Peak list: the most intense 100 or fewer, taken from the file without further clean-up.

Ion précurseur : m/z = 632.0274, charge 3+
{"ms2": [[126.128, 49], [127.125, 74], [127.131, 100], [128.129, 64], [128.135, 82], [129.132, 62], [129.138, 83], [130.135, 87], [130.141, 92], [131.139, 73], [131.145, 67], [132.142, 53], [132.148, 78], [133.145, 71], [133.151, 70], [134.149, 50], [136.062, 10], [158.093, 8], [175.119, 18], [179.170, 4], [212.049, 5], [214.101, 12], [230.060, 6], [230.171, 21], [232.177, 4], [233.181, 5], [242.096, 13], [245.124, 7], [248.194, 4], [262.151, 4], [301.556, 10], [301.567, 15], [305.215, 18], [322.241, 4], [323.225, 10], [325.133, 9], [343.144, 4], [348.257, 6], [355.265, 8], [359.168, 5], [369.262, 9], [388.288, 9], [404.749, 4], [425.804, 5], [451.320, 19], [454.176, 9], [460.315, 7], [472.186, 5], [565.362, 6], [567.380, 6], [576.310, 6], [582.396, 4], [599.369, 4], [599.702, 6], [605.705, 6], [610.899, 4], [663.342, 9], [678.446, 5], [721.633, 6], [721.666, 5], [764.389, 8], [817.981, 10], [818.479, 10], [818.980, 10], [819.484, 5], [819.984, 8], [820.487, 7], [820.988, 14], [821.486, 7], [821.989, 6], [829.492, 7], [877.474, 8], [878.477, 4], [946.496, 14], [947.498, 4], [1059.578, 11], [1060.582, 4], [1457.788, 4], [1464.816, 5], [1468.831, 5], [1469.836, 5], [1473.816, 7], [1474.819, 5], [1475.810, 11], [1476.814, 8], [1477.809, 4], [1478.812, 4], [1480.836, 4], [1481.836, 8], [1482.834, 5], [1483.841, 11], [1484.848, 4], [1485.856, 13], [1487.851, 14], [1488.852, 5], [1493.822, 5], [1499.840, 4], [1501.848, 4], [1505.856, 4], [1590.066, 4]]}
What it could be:
1. (+304.21)-K(+304.21)LS(+79.97)LTSSLNSR - near certain
Elemental formula: C66[13C]14H143N18[15N]4O27P
Bond coverage: 8 of 10
Protein's organism: Mus musculus
Observed mass: 1893.060 Da
Order not fixed by the main ion series: S7-N9
Matched peaks:
mz,ion
126.128,reporter ion
127.125,reporter ion
127.131,reporter ion
128.129,reporter ion
128.135,reporter ion
129.132,reporter ion
129.138,reporter ion
130.135,reporter ion
130.141,reporter ion
131.139,reporter ion
131.145,reporter ion
132.142,reporter ion
132.148,reporter ion
133.145,reporter ion
133.151,reporter ion
134.149,reporter ion
158.093,y1-NH3+
175.119,y1+
245.124,y2-NH3+
262.151,y2+
305.215,cleaved tag
359.168,y3-NH3+
369.262,b1++
425.804,b2++
460.315,b3-H3PO4++
567.380,b5-H3PO4++
576.310,y5+
599.369,parent-H3PO4+++
599.702,parent-H3PO4+++ iso1
610.899,b6-H3PO4++
663.342,y6+
764.389,y7+
877.474,y8+
878.477,y8+ iso1
946.496,y9-H3PO4+
947.498,y9-H3PO4+ iso1
1059.578,y10-H3PO4+
1060.582,y10-H3PO4+ iso1
1501.848,b8-NH3+

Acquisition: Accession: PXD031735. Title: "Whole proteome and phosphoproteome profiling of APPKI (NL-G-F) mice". The sample analysed here came from Mus musculus. Recorded for this sample: material: brain. Proteins were digested with trypsin. Instrument used: Q Exactive HF. Fragmentation used: HCD.